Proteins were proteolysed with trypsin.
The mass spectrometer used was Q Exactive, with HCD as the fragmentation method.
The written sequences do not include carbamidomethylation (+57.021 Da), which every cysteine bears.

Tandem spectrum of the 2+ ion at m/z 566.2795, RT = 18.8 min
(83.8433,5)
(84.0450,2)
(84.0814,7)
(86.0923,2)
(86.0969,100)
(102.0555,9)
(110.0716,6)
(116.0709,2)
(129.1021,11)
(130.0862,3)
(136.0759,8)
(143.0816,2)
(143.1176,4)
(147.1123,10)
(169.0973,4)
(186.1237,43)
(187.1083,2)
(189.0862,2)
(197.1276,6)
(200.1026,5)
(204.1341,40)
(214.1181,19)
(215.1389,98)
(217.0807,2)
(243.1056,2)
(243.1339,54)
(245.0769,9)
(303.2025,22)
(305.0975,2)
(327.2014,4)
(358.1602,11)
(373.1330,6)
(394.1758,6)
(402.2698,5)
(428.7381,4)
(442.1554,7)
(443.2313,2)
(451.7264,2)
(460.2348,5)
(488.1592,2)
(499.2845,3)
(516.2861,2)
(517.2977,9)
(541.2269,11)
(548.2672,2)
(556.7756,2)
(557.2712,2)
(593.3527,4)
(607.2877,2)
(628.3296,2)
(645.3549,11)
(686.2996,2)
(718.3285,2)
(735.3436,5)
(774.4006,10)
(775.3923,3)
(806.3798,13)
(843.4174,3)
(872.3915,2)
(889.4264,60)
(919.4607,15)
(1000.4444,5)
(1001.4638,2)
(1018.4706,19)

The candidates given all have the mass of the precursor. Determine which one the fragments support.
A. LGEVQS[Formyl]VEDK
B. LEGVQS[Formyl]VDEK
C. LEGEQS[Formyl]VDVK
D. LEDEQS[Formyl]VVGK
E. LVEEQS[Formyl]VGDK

D
b and y ions that find a matching peak: 2 for A, 4 for B, 4 for C, 11 for D and 2 for E.

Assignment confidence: 90%
Interpreted peaks:
y1 147.1123
y2 204.1341
y3 303.2025
y4 402.2698
y5 517.2977
y6 645.3549
y7 774.4006
y8 889.4264
y9 1018.4706
b2 243.1339
b3 358.1602
y1-H2O 129.1021
y1-NH3 130.0862
y2-H2O 186.1237
y2-NH3 187.1083
y5-H2O 499.2845
y6-NH3 628.3296
y8-NH3 872.3915
a2 215.1389
prec-H2O 2+ 557.2712
internal-ED-CO 217.0807
internal-ED 245.0769
internal-DEQ 373.1330
internal-DEQS[Formyl] 488.1592
imm(E-H2O) 84.0450
imm(K-NH3) 84.0814
imm(L/I) 86.0969
imm(E) 102.0555